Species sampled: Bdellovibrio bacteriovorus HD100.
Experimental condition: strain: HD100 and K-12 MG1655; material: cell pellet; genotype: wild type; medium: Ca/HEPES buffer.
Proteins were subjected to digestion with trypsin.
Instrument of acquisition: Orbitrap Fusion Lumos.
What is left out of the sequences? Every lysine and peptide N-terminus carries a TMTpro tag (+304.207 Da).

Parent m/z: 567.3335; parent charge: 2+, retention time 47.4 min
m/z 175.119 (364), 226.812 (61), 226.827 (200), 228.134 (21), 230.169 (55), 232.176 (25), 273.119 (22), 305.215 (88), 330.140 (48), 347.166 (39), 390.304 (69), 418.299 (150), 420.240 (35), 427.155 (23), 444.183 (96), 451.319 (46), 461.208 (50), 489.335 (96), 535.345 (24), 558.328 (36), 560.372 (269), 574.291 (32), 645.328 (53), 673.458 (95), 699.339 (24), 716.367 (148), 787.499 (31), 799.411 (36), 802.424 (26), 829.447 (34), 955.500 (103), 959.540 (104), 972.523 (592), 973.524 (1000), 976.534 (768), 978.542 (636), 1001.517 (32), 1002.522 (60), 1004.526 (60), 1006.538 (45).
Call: IAAINGDR (almost certain, 99%)
Modified residues: only the fixed ones
Elemental formula: C42[13C]7H85N13[15N]2O15
Calculated mass: 1132.6525 Da
Bonds covered: 6 of 7
Protein match: Flagellar assembly protein T C-terminal domain-containing protein (Bd2076, Q6MLD6)
Fragment annotation:
mz,ion
175.119,y1+
347.166,y3+
461.208,y4+
574.291,y5+
645.328,y6+
716.367,y7+
418.299,b1+
489.335,b2+
560.372,b3+
673.458,b4+
787.499,b5+
959.540,b7+
273.119,y2-NH3+
330.140,y3-NH3+
444.183,y4-NH3+
699.339,y7-NH3+
390.304,a1+
558.328,prec-H2O++
305.215,cleaved tag